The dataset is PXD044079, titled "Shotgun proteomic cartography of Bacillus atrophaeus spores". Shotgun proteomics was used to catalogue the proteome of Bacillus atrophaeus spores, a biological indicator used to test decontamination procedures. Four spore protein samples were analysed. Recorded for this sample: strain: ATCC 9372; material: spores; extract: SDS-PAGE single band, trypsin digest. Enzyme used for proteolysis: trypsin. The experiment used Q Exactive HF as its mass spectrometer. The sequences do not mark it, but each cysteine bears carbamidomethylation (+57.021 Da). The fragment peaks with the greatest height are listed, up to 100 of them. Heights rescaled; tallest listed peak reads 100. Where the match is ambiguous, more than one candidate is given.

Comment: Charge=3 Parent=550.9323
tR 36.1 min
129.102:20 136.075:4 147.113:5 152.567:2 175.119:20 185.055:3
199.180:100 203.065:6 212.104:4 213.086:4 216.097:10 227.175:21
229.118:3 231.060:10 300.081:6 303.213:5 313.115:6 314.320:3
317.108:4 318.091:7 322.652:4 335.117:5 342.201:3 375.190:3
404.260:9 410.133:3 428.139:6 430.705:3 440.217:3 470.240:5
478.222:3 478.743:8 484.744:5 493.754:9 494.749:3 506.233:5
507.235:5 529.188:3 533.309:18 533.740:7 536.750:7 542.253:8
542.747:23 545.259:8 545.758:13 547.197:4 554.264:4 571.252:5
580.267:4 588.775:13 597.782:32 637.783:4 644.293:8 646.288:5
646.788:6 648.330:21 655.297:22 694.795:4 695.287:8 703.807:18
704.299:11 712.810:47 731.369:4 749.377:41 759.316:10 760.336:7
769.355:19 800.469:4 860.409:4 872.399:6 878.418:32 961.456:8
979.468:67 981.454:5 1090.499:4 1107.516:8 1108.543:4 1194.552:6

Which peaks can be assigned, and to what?
- 175.119: y1
- 185.055: internal DS-18
- 199.180: a2
- 203.065: internal DS
- 216.097: internal SQ
- 227.175: b2
- 229.118: internal LD
- 231.060: internal DD
- 300.081: internal DDS-18
- 303.213: y2
- 318.091: internal DDS
- 342.201: b3
- 375.190: y6^2+
- 404.260: y3
- 430.705: y7-18^2+
- 533.309: y4
- 545.259: prec-17^3+
- 545.758: y9-17^2+
- 554.264: y9^2+
- 588.775: y10-18^2+
- 597.782: y10^2+
- 646.288: y11-18^2+
- 646.788: y11-17^2+
- 648.330: y5
- 655.297: y11^2+
- 703.807: y12-18^2+
- 704.299: y12-17^2+
- 712.810: y12^2+
- 731.369: y6-18
- 749.377: y6
- 760.336: y13-18^2+
- 769.355: y13^2+
- 860.409: y7-18
- 878.418: y7
- 961.456: y8-18
- 979.468: y8
- 1090.499: y9-17
- 1107.516: y9
- 1194.552: y10

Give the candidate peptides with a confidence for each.
* LLDDSQTETDETKR (confidence 99%)

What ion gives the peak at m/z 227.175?
m/z 227.175 is b2: the first 2 residues (LL), charge 1+.

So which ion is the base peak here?
The ion a2 gives the peak at m/z 199.180; it corresponds to the first 2 residues (LL), charge 1+, minus CO.

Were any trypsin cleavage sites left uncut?
1 missed: after K13.